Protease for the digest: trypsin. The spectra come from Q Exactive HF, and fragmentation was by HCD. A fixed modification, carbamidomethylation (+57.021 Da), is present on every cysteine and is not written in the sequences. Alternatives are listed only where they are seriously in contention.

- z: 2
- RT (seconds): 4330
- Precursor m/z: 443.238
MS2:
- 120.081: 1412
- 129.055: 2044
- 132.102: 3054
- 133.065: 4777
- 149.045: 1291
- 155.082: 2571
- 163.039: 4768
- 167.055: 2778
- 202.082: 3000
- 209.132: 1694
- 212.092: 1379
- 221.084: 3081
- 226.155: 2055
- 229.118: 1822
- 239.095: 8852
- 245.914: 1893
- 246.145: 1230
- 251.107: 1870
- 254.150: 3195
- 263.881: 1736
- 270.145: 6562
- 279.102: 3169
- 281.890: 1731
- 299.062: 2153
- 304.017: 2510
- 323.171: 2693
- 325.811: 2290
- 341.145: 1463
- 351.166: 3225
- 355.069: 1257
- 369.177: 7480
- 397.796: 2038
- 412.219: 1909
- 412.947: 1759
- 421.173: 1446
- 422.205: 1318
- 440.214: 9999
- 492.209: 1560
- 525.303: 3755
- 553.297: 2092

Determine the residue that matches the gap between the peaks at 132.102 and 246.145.
For a gap of 114.043, the match is asparagine (N), with residue mass 114.043.

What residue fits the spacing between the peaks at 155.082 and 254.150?
Delta = 99.068; match: valine (V) (residue mass 99.068).

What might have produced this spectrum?
#1 PGVDALSNI (almost certain, 99%)

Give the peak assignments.
132.102 -> y1 | 155.082 -> b2 | 226.155 -> a3 | 229.118 -> y2-NH3 | 246.145 -> y2 | 254.150 -> b3 | 351.166 -> b4-H2O | 369.177 -> b4 | 412.219 -> a5 | 422.205 -> b5-H2O | 440.214 -> b5 | 525.303 -> a6 | 553.297 -> b6

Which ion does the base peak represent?
The ion at m/z 440.214 is b5, corresponding to the first 5 residues (PGVDA), charge 1+.

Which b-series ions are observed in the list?
b2, b3, b4, b5 and b6.